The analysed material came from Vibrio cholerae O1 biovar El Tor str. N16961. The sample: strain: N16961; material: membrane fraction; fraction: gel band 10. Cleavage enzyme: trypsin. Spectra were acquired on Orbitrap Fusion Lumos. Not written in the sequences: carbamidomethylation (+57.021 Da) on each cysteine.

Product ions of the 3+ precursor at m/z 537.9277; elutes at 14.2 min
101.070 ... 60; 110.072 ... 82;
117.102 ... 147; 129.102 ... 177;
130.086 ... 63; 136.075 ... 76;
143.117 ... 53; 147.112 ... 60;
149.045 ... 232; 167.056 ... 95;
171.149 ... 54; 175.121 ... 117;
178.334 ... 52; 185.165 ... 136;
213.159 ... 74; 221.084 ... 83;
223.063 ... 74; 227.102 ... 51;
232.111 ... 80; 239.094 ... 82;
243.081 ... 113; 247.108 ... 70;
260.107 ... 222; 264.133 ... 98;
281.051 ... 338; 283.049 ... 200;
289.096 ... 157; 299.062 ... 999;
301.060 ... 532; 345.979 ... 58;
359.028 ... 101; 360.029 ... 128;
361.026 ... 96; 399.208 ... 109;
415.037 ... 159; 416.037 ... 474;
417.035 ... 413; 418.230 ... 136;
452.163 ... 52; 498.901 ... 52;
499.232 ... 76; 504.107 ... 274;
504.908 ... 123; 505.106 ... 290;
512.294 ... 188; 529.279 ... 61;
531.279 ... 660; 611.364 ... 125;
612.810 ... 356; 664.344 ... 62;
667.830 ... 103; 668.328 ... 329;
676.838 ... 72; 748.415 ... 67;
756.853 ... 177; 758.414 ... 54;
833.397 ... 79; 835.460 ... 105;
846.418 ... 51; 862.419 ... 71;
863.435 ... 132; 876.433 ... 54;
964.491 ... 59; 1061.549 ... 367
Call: VCQYPESHVLHSR (prob. 99%)
PTMs: only the fixed ones; Elemental formula: C69H106N22O21S; Calculated monoisotopic mass: 1610.7624 Da; Share of listed intensity explained: 36%; Taxon: Vibrio cholerae
Peaks accounted for: 101.070 = imm. Q | 110.072 = imm. H | 136.075 = imm. Y | 175.121 = y1 | 232.111 = a2 | 260.107 = b2 | 399.208 = y3 | 418.230 = y7^2+ | 452.163 = CQY internal | 504.908 = y12^3+ | 512.294 = y4 | 531.279 = y9^2+ | 611.364 = y5 | 612.810 = y10^2+ | 667.830 = y11-H2O^2+ | 668.328 = y11-NH3^2+ | 676.838 = y11^2+ | 748.415 = y6 | 756.853 = y12^2+ | 835.460 = y7 | 964.491 = y8 | 1061.549 = y9